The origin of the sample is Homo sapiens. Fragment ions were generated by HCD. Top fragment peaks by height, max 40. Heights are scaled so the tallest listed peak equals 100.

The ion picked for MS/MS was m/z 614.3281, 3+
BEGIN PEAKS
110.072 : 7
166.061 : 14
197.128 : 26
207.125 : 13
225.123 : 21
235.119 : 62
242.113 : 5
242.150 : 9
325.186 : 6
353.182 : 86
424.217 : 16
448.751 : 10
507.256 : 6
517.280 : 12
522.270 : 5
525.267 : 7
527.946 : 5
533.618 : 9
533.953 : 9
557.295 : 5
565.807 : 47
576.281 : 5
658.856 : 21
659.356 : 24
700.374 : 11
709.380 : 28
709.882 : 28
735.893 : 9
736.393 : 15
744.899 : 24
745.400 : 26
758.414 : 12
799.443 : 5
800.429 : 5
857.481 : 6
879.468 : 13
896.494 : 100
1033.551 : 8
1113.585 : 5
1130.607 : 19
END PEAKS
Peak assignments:
* 700.374 = y(6)
* 799.443 = y(7)
* 896.494 = y(8)
* 448.751 = y(8)++
* 1033.551 = y(9)
* 517.280 = y(9)++
* 1130.607 = y(10)
* 565.807 = y(10)++
* 658.856 = y(12)++
* 709.380 = y(13)++
* 744.899 = y(14)++
* 225.123 = b(2)
* 353.182 = b(3)
* 424.217 = b(4)
* 525.267 = b(5)
* 879.468 = y(8)-NH3
* 1113.585 = y(10)-NH3
* 557.295 = y(10)-NH3++
* 735.893 = y(14)-H2O++
* 507.256 = b(5)-H2O
* 197.128 = a(2)
* 325.186 = a(3)
* 207.125 = int. PH-CO
* 235.119 = int. PH
* 242.150 = int. LQ
* 110.072 = imm(H)
* 659.356 = y(12)++ isotope
* 709.882 = y(13)++ isotope
* 736.393 = y(14)-H2O++ isotope
* 745.400 = y(14)++ isotope
Match: [Gln->pyro-Glu]-QLQATSVPHPVSRPLNN
Chance of being right: 0.99
Next best: none
Elemental formula: C80H129N25O25
Calculated mass: 1839.9591 Da
Mass error: +1.8 ppm
Species: Homo sapiens
Order not shown by the fragments: Q1-L2, S6-V7, S12-N17